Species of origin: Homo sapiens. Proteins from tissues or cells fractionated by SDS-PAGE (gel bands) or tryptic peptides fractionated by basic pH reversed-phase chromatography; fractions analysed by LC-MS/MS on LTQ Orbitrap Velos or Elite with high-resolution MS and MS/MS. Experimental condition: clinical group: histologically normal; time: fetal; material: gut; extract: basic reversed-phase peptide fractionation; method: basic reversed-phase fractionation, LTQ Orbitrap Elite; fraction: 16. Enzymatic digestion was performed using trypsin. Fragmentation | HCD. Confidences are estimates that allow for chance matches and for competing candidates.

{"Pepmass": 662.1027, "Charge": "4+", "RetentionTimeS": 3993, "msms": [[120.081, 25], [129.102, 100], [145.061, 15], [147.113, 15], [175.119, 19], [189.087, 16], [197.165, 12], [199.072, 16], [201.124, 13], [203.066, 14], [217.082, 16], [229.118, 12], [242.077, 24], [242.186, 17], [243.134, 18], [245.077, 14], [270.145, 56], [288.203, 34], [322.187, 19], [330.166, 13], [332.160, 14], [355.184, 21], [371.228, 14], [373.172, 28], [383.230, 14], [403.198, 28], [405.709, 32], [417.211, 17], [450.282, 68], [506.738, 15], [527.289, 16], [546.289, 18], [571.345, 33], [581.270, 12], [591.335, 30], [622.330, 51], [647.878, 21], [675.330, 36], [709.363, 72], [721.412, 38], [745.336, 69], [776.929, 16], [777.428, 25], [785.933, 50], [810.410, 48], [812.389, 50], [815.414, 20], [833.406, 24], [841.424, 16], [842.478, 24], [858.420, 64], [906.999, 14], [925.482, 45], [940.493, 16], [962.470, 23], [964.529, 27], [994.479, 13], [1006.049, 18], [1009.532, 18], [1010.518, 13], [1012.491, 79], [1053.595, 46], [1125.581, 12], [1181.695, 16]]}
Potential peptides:
#1 KIESLM[Oxidation]DEIEFLKKLHEEELR (confidence 99%)
PTMs: oxidation on M6; Error: +1.3 ppm; Backbone bonds with an ion: 16 of 20; Protein: Peripherin (PRPH, P41219); Organism: Homo sapiens
Assigned peaks: imm. F (120.081), y1 (175.119), b2 (242.186), y2 (288.203), IES internal (330.166), b3 (371.228), b7++ (417.211), y8++ (527.289), y4 (546.289), b5 (571.345), y9++ (591.335), y10++ (647.878), y5 (675.330), y11++ (721.412), y12-H2O++ (776.929), y12-H2O++ 13C (777.428), y12++ (785.933), y6 (812.389), b7 (833.406), y13++ (842.478), y14++ (906.999), y7 (925.482)